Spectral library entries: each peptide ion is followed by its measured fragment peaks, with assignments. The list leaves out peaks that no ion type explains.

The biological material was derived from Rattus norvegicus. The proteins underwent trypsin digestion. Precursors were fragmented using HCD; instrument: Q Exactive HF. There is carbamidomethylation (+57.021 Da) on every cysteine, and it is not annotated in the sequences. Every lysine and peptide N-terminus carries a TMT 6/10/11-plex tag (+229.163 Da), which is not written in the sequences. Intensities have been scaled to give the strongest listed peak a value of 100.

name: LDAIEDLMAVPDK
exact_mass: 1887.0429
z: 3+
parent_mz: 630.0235
peaks:
- [102.056, 4.2, "imm E"]
- [104.053, 26.0, "imm M"]
- [230.171, 15.1, "cleaved tag"]
- [245.077, 10.2, "ED internal"]
- [294.682, 21.8, "y3²⁺"]
- [376.276, 47.7, "y1"]
- [491.303, 12.9, "y2"]
- [501.325, 7.9, "a3"]
- [588.357, 100.0, "y3"]
- [614.407, 11.5, "a4"]
- [642.410, 16.1, "b4"]
- [687.428, 7.1, "y4"]
- [758.465, 6.4, "y5"]
- [771.446, 4.5, "b5"]
- [886.474, 61.7, "b6"]
- [999.557, 37.9, "b7"]
- [1130.603, 7.3, "b8"]
- [1201.637, 9.3, "b9"]
Estimated confidence: confident